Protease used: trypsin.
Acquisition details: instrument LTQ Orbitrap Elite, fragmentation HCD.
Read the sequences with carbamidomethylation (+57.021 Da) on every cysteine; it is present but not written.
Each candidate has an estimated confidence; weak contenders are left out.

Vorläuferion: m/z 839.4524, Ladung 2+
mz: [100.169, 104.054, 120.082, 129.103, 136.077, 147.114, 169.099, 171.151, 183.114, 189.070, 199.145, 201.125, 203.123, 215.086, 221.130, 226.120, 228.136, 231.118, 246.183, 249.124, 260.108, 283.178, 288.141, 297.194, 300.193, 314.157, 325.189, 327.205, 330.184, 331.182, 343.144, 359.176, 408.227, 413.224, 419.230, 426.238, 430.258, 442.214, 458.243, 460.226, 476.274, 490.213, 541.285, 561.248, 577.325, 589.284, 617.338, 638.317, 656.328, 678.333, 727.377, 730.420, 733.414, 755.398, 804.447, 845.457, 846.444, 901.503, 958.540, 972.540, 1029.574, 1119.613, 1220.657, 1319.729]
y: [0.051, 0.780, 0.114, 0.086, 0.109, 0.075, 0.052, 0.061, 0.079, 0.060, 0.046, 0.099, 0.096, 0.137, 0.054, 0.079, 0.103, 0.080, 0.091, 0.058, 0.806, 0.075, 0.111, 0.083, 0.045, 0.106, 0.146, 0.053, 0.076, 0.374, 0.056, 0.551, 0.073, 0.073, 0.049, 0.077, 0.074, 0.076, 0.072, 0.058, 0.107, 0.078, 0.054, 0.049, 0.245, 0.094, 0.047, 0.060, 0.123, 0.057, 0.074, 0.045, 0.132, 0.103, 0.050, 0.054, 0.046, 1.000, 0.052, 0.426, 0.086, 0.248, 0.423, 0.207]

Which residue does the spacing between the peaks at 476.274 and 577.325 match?
Observed 101.051, residue mass 101.048, matched to threonine (T).

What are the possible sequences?
AGMVVTFAPAGVTTEVK
Reliability: 0.99

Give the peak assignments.
901.503 y9, 260.108 b3, 104.054 M immonium, 359.176 b4, 972.540 y10, 1220.657 y12, 331.182 a4, 1119.613 y11, 577.325 y5, 1319.729 y13, 325.189 internal-PAGV, 733.414 y7, 120.082 F immonium, 288.141 internal-GMV, 476.274 y4, 228.136 internal-AGV, 201.125 internal-VT, 203.123 internal-MV-28, 246.183 y2, 129.103 y1-18, 231.118 internal-MV, 183.114 internal-VT-18, 226.120 internal-PAG, 426.238 internal-PAGVT, 330.184 internal-MVV, 147.114 y1, 458.243 b5, 171.151 internal-VV-28, 189.070 internal-GM, 249.124 internal-TF, 541.285 b6-18, 221.130 internal-TF-28, 169.099 internal-AP, 804.447 y8, 419.230 internal-VTFA, 199.145 internal-VV, 300.193 internal-VVT

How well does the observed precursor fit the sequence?
Since the calculated m/z is 839.4476, the error works out to +5.7 ppm.

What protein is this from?
Elongation factor 1-alpha 1 (TEF1, P0CY35), residues 272 to 288.

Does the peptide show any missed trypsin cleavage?
There are none.

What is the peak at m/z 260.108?
That's b3 at m/z 260.108, in other words the first 3 residues (AGM), charge 1+.